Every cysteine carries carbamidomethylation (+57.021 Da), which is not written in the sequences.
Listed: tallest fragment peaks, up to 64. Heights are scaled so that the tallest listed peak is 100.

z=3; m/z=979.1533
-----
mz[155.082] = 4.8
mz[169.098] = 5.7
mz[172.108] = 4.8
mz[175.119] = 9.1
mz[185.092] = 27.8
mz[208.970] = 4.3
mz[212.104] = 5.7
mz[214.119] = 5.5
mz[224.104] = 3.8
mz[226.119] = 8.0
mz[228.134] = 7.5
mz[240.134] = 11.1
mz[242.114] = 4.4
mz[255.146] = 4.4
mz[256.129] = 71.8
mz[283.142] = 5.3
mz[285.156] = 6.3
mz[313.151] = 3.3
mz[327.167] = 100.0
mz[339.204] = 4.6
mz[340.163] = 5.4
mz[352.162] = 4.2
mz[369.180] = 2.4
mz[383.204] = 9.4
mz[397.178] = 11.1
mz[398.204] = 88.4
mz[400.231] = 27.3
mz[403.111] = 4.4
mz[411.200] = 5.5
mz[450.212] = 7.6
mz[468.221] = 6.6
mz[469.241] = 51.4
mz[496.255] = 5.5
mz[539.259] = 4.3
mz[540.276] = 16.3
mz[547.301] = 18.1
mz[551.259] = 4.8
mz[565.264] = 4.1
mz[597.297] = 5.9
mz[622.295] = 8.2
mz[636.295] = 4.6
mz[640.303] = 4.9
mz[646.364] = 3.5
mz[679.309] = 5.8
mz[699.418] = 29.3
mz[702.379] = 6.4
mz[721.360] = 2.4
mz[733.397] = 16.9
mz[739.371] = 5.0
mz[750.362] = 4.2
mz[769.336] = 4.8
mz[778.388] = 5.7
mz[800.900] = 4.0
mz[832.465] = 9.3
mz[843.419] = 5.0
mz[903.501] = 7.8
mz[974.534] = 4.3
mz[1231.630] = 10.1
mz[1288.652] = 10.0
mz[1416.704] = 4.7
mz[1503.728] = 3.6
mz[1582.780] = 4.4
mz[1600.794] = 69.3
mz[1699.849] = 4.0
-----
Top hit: [Acetyl]-AAAAAAAGPGAGGAGTAVPSGAGPCAAVSVFPGAR 0.99
Modifications: acetylation on the N-terminus
Theoretical neutral mass: 2934.4406 Da
Error: -0.9 ppm
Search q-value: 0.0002
From protein: Histone-arginine methyltransferase CARM1 (CARM1, A0ABI8ALC8)
Position in protein: 2-36
Fragment annotation: 175.119: y1, 400.231: y4, 547.301: y5, 646.364: y6, 733.397: y7, 832.465: y8, 903.501: y9, 974.534: y10, 1231.630: y12, 1288.652: y13, 1416.704: y15, 1503.728: y16, 1600.794: y17, 800.900: y17 2+, 1699.849: y18, 185.092: b2, 256.129: b3, 327.167: b4, 398.204: b5, 469.241: b6, 540.276: b7, 597.297: b8, 383.204: y4-NH3, 1582.780: y17-H2O, 228.134: a3, 155.082: int(GP), 212.104: int(GPG), 214.119: int(AAA), 224.104: int(PSG-H2O), 226.119: int(AGP), 242.114: int(PSG), 283.142: int(AGPG), 285.156: int(AAAA), 313.151: int(PSGA), 340.163: int(PGAGG), 411.200: int(PGAGGA)

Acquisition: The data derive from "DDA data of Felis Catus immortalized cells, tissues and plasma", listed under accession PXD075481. The sample was obtained from Felis catus. The sample: material: brain tissue; health: healthy. Protein digestion was performed with trypsin. Instrument used: Q Exactive HF. Fragmentation used: HCD.